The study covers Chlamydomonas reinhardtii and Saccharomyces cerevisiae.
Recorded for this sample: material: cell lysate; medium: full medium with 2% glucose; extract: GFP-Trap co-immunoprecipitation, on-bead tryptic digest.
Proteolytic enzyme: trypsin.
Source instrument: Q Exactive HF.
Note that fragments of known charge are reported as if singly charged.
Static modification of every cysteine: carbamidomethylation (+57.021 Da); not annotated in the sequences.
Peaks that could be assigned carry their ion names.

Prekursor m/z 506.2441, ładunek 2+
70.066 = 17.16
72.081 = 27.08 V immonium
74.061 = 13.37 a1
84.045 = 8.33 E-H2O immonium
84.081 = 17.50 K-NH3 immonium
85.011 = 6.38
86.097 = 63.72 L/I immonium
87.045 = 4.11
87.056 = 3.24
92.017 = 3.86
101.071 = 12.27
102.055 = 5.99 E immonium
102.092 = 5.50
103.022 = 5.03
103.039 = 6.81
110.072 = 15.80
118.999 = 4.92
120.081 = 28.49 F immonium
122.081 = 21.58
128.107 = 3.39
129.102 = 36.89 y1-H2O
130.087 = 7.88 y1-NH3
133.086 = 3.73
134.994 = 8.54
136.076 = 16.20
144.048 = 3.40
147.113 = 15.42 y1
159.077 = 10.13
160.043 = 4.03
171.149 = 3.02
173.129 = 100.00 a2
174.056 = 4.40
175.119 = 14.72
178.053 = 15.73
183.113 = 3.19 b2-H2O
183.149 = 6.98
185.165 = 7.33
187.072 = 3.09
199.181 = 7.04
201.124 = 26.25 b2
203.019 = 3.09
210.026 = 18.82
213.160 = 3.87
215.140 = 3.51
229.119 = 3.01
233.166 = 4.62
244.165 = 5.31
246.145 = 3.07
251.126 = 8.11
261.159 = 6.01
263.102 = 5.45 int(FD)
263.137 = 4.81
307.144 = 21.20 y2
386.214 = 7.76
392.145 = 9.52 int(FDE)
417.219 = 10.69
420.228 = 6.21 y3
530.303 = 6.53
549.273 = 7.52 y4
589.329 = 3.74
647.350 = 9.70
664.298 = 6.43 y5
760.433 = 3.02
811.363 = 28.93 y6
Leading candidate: TVFDELCK - 99%
Chemical formula: C44H70N10O15S
Monoisotopic mass: 1010.4743 Da
Precursor mass error: -0.6 ppm
Matched intensity: 58%
Bond coverage: 6 of 7
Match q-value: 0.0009
Species: Saccharomyces cerevisiae